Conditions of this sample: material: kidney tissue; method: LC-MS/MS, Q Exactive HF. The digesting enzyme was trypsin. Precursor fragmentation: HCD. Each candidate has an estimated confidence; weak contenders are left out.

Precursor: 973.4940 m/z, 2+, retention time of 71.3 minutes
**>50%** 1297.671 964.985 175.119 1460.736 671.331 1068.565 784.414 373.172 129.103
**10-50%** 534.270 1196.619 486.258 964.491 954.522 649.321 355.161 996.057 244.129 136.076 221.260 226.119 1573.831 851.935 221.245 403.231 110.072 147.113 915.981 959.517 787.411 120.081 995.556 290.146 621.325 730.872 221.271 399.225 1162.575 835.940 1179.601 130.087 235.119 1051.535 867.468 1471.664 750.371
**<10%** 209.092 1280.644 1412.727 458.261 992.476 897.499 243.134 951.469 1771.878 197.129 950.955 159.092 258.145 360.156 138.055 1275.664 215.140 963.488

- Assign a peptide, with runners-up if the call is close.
    DKELYTQNGILHMLDR (confidence 99%)

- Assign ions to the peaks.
  1297.671  y11
964.985  p-NH3++
175.119  y1
1460.736  y12
671.331  y5
1068.565  y9
784.414  y6
373.172  b3
534.270  y4
1196.619  y10
486.258  b4
964.491  p-H2O++
954.522  y8
649.321  b5
355.161  b3-H2O
244.129  b2
136.076  imm(Y)
226.119  b2-H2O
1573.831  y13
851.935  y14++
403.231  y3
110.072  imm(H)
915.981  y15++
787.411  y13++
290.146  y2
621.325  a5
730.872  y12++
1162.575  b10
1179.601  y10-NH3
1051.535  y9-NH3
750.371  b6
1280.644  y11-NH3
1412.727  b12
458.261  a4
992.476  b8
897.499  y7
243.134  internal-EL
1771.878  b15
258.145  internal-KE
1275.664  b11
215.140  internal-EL-CO

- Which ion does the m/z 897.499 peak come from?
  Peak m/z 897.499 -> y7: the last 7 residues (ILHMLDR), charge 1+.

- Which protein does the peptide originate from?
  RNA polymerase II subunit A C-terminal domain phosphatase SSU72 (SSU72, Q9NP77), residues 72 to 87.

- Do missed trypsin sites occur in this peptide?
  The number of missed sites is 1: after K2.